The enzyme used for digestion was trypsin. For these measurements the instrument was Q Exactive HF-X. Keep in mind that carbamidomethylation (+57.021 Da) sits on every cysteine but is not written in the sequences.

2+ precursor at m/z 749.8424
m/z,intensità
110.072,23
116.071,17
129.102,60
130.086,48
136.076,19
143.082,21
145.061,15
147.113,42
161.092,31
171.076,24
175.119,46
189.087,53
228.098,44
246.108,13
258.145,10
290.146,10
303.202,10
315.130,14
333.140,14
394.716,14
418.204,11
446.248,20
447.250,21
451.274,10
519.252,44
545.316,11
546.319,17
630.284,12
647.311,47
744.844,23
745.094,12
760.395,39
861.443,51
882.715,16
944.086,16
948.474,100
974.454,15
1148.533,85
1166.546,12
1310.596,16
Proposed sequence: STGSW[Dioxidation]STLQTQDR (fairly high, 90%)
Mods: dioxidation on W5
Chemical formula: C60H95N19O26
Observed mass: 1497.670 Da
Order not shown by the fragments: S1-T2
Ions assigned: 145.061 (GS internal), 161.092 (a(2)+), 171.076 (b(2)-H2O+), 175.119 (y(1)+), 189.087 (b(2)+), 228.098 (b(3)-H2O+), 246.108 (b(3)+), 290.146 (y(2)+), 315.130 (b(4)-H2O+), 333.140 (b(4)+), 418.204 (y(3)+), 519.252 (y(4)+), 630.284 (y(5)-NH3+), 647.311 (y(5)+), 760.395 (y(6)+), 861.443 (y(7)+), 948.474 (y(8)+), 1148.533 (y(9)-H2O+), 1166.546 (y(9)+), 1310.596 (y(11)+)